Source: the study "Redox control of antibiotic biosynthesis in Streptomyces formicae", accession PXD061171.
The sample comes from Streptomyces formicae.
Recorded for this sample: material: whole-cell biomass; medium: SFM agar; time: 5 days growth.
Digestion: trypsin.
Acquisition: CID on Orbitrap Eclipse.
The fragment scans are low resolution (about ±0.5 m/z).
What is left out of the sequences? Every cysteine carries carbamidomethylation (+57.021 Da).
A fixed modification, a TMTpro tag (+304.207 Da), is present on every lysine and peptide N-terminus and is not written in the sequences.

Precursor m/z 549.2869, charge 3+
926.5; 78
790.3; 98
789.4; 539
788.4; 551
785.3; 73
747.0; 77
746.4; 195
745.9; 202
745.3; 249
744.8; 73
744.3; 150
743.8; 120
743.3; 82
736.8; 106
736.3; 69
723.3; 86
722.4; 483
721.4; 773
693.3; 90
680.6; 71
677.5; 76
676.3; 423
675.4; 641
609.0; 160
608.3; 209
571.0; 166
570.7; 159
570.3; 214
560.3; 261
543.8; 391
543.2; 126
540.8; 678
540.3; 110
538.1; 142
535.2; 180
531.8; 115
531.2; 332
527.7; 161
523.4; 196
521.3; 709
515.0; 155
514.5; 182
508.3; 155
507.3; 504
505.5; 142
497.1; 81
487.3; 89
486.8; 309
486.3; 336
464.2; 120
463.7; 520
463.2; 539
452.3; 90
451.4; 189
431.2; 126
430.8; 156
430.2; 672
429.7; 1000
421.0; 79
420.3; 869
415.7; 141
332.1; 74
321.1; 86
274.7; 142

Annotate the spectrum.
429.7 b(5)^2 | 431.2 y(4) | 463.2 y(8)^2 | 486.3 b(6)^2 | 507.3 b(2) | 508.3 b(2)+i | 543.8 b(7)^2 | 560.3 y(5) | 570.3 y(10)^2 | 608.3 b(3) or b(8)^2 | 675.4 y(6) | 721.4 b(4) | 736.3 b(11)^2 | 788.4 y(7)

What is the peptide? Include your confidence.
SDTLHLDEANAR - very high, 99%

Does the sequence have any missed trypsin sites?
Zero missed sites.

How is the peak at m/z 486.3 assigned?
Identity of m/z 486.3: b(6)^2 - the first 6 residues (SDTLHL), charge 2+.